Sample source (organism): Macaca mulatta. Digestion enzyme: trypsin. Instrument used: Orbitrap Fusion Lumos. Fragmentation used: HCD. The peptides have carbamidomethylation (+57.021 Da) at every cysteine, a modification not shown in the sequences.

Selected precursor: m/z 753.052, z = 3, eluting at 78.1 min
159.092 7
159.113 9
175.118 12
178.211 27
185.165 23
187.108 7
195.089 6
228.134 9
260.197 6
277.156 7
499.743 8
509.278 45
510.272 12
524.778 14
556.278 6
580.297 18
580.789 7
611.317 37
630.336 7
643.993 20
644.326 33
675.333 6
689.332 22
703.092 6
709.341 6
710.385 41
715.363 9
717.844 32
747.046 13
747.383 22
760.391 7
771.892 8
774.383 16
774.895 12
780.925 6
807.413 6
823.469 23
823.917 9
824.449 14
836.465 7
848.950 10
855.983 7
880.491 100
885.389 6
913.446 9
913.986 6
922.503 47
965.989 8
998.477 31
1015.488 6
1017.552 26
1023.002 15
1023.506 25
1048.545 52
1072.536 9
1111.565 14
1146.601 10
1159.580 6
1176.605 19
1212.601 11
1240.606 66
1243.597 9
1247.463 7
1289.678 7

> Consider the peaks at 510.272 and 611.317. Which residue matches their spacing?
Gap: 101.045 | Match: threonine (T) | Residue mass: 101.048

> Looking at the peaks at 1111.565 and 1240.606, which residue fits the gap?
The match is glutamate (E): gap 129.041, residue mass 129.043.

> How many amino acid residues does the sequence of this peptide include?
20 residues in total.

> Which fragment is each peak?
175.118 [y1], 510.272 [y4], 611.317 [y5], 710.385 [y6], 823.469 [y7], 880.491 [y8], 1017.552 [y9], 509.278 [y9 2+], 1146.601 [y10], 630.336 [y11 2+], 771.892 [y14 2+], 807.413 [y15 2+], 643.993 [y17 3+], 1023.002 [y18 2+], 1072.536 [y19 2+], 644.326 [b5], 715.363 [b6], 998.477 [b9], 499.743 [b9 2+], 1111.565 [b10], 556.278 [b10 2+], 1240.606 [b11], 689.332 [b12 2+], 717.844 [b13 2+], 774.383 [b14 2+], 823.917 [b15 2+], 709.341 [b13-NH3 2+], 185.165 [a2], 1212.601 [a11], 747.046 [parent-H2O 3+], 747.383 [parent-NH3 3+], 195.089 [HG internal], 1023.506 [y18 2+ M+1]

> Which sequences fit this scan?
1) IVDCRAPGELEHGLVTFSTR [firm, 99%]